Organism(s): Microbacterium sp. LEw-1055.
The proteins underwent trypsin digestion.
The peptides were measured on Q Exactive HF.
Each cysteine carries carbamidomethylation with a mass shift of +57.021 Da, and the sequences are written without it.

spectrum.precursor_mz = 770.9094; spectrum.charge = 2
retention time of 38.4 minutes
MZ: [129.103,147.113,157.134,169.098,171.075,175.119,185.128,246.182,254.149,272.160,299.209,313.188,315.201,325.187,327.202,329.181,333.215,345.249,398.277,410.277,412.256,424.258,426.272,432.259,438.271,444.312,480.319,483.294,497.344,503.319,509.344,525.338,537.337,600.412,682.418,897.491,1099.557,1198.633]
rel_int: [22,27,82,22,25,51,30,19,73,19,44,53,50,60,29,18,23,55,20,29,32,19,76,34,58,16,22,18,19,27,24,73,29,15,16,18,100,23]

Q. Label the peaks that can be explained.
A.
m/z 175.119: y1 +R
m/z 432.259: y4 +ASV
m/z 897.491: y8
m/z 1099.557: y10 +SD
m/z 185.128: b2 +AL
m/z 272.160: b3 +S
m/z 254.149: b3-H2O
m/z 325.187: b4-H2O
m/z 424.258: b5-H2O
m/z 157.134: a2

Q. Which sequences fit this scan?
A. {"ALSAVSDQSHIASVR": "secure"}

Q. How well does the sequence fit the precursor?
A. The m/z calculates to 770.9075, so the error is +2.4 ppm.

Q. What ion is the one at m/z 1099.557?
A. The peak at m/z 1099.557 is assigned to y10, which represents the last 10 residues (SDQSHIASVR), charge 1+.